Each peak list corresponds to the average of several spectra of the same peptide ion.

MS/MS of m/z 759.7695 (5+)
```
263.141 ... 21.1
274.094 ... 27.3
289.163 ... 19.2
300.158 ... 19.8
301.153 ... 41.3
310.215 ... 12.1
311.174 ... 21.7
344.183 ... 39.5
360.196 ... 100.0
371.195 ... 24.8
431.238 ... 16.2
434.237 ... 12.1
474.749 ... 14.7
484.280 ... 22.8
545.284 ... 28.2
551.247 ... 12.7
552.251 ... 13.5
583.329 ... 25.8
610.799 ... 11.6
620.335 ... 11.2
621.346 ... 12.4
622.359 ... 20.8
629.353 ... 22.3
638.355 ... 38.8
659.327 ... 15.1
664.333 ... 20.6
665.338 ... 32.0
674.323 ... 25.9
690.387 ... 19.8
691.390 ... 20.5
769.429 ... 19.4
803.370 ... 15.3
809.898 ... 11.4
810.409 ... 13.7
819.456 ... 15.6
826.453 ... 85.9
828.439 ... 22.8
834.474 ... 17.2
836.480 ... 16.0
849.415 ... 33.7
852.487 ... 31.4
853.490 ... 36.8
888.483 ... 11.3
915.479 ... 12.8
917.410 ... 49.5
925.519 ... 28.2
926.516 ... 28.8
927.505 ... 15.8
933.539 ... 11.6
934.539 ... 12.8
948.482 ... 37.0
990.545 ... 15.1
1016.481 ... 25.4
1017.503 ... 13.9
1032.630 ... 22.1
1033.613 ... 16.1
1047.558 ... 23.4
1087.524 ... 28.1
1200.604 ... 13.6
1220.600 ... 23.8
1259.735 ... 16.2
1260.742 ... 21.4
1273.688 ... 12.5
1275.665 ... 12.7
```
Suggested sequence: MLVSQDKTTTDPMAVVDWINMFALAVNEENAAGGR (good)
Calculated mass: 3793.8114 Da
From protein: L-serine dehydratase 2 (sdaB, P30744)
Protein positions: 246-280
Order not fixed by the main ion series: M1-S4, Q5-D6, K7-D11, M13-V15, V16-A23, N30-A31, G33-R35
Annotated peaks: 289.163 (y3), 360.196 (y4), 545.284 (y6), 803.370 (y8), 917.410 (y9), 1016.481 (y10), 1087.524 (y11), 1200.604 (y12), 431.238 (b4), 674.323 (b6), 1220.600 (b11), 610.799 (b11++), 659.327 (b12++), 809.898 (b15++), 810.409 (b15++ 13C)

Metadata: Species sampled: Escherichia coli. Method used for fragmentation: HCD.